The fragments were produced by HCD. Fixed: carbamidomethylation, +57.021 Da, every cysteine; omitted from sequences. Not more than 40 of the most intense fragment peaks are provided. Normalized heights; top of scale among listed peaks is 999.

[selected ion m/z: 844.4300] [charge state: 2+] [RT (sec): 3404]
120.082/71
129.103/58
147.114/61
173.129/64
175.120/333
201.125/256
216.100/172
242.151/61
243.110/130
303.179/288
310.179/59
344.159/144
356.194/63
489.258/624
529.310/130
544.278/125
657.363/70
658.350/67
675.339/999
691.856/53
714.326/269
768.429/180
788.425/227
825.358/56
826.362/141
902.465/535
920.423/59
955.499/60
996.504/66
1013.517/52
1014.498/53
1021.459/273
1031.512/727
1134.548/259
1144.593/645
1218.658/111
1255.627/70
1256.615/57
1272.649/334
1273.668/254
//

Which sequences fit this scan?
LSSQQLENIWWQR (0.90)

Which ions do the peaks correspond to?
a2 173.129
y1 175.120
b2 201.125
int. SQ 216.100
int. QL 242.151
y2 303.179
int. SQQ 344.159
y3 489.258
b5 544.278
b6 657.363
y4 675.339
y10-H2O^2 691.856
y5 788.425
y6 902.465
b9-NH3 996.504
y7-NH3 1014.498
y7 1031.512
y8 1144.593
y9-NH3 1255.627
y9 1272.649

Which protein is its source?
LLGL scribble cell polarity complex component 2 (LLGL2, Q6P1M3), residues 228 to 240.

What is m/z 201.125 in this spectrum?
That's b2 at m/z 201.125, in other words the first 2 residues (LS), charge 1+.

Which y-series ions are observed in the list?
y1, y2, y3, y4, y5, y6, y7, y8 and y9.